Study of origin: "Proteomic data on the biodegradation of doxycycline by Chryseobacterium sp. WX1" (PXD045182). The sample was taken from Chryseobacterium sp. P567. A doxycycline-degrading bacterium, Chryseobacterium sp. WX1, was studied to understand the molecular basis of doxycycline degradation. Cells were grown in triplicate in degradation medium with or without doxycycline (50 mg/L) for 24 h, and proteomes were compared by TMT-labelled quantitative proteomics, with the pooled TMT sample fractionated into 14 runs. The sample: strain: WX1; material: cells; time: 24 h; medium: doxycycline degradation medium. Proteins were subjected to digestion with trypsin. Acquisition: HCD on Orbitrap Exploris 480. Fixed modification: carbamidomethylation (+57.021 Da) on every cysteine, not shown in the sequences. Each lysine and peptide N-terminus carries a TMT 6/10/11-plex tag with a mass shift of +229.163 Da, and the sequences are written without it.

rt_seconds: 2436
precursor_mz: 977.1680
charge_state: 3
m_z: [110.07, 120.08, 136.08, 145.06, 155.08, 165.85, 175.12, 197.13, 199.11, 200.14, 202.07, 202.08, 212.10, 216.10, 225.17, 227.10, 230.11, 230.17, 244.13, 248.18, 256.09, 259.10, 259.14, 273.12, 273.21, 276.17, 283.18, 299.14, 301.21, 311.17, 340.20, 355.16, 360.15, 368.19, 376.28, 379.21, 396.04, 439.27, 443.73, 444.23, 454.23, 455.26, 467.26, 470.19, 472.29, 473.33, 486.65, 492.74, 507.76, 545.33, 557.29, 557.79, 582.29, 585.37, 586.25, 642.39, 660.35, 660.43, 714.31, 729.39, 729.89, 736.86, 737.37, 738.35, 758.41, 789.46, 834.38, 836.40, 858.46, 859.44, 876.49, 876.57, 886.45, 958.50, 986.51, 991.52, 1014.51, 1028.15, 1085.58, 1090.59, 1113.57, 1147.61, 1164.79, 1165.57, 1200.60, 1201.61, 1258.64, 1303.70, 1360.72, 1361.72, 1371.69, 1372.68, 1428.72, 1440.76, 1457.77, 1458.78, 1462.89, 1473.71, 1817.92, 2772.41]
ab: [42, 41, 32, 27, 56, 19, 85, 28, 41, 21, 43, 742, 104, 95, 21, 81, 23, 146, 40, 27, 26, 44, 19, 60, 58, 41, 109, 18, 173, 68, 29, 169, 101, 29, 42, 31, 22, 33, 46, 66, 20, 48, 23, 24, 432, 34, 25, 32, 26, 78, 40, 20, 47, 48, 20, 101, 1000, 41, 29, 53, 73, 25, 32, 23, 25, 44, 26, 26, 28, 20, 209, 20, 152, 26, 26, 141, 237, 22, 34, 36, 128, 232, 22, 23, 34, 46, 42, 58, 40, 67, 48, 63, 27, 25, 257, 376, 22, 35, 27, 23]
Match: APFDPEQVSGNTPGGVGVDSFGLPVTR
Reliability: 99%
Mods: only the fixed ones
Calculated mass: 2928.4820 Da
Precursor error: +0.0 ppm
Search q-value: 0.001
From protein: SusC/RagA family TonB-linked outer membrane protein (EU348_17845, A0A411DRF0)
Residues: 950-976
Stretches of unproven order: P2-F3, P5-E6, G10-T12, G15-V16, P24-V25
Assigned peaks: {"175.12": "y1 +R", "276.17": "y2 +T", "472.29": "y4 +PV", "585.37": "y5 +L", "642.39": "y6 +G", "789.46": "y7 +F", "876.49": "y8 +S", "991.52": "y9 +D", "1090.59": "y10 +V", "1147.61": "y11 +G", "1303.70": "y13 +GV", "1360.72": "y14 +G", "1457.77": "y15 +P", "729.39": "y15^2", "958.50": "y20^2", "301.21": "b1 +A", "545.33": "b3 +PF", "660.35": "b4 +D", "886.45": "b6 +PE", "1014.51": "b7 +Q", "1113.57": "b8 +V", "1200.60": "b9 +S", "259.14": "y2-17", "455.26": "y4-17", "273.21": "a1", "858.46": "a6", "986.51": "a7", "1085.58": "a8", "145.06": "internal-SG", "155.08": "internal-PG", "197.13": "internal-PV", "199.11": "internal-TP", "212.10": "internal-PGG", "216.10": "internal-NT", "227.10": "internal-PE", "244.13": "internal-VSG", "259.10": "internal-SGN", "273.12": "internal-GNT", "311.17": "internal-PGGV", "355.16": "internal-PEQ", "360.15": "internal-PFD", "368.19": "internal-PGGVG", "454.23": "internal-PEQV", "467.26": "internal-PGGVGV", "470.19": "internal-DPEQ", "586.25": "internal-PFDPE", "714.31": "internal-PFDPEQ", "120.08": "Imm-F", "230.17": "intact tag", "729.89": "y15^2 isotope", "1201.61": "b9 isotope", "1361.72": "y14 isotope", "1458.78": "y15 isotope"}